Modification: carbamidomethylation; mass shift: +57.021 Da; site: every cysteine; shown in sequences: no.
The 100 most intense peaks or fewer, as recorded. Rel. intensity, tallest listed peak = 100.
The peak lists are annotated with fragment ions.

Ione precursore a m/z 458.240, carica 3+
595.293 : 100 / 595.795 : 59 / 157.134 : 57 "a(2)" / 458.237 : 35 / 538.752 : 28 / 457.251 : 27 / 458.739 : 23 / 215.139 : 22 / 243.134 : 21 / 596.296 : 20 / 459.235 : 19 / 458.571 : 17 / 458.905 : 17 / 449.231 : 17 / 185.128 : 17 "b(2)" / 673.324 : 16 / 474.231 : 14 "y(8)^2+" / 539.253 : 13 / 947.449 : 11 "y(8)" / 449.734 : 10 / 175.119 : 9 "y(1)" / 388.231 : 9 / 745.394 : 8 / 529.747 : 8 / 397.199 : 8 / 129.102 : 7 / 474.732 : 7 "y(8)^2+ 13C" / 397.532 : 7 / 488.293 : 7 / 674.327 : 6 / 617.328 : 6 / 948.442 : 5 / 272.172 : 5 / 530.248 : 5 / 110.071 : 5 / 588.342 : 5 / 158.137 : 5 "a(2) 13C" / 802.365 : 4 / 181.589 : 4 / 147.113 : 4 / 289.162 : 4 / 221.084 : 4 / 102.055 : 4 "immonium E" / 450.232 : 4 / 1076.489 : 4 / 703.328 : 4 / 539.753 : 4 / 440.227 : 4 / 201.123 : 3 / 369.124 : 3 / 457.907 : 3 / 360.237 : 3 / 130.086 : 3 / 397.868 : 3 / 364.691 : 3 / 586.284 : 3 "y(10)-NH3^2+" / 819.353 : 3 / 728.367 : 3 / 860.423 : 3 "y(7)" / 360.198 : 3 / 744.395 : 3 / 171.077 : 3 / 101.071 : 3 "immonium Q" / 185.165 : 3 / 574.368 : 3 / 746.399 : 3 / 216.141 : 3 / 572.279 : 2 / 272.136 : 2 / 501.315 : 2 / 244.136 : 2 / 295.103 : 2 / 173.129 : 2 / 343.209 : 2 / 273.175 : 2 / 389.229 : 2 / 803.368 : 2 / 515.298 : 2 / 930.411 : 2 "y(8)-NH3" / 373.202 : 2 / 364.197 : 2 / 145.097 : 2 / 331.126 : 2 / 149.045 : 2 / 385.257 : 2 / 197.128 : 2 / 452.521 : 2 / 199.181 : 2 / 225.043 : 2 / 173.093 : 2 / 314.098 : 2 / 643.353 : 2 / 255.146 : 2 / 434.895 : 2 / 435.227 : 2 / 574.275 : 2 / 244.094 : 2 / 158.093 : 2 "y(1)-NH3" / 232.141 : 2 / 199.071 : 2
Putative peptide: ALQISEEIQGER (very likely, 90%)
Modifications: none
Elemental formula: C57H97N17O22
Calculated mass: 1371.6994 Da
Bonds covered: 4 of 11
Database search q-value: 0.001
Protein match: Tetratricopeptide repeat protein 19, mitochondrial (TTC19, Q6DKK2)
Species: Homo sapiens
Observed mass: 1371.698 Da

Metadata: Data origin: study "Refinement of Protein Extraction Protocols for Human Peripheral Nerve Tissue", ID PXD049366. Taxon: Homo sapiens. Digestion protease: trypsin. The mass spectrometer used was Orbitrap Eclipse, with HCD as the fragmentation method.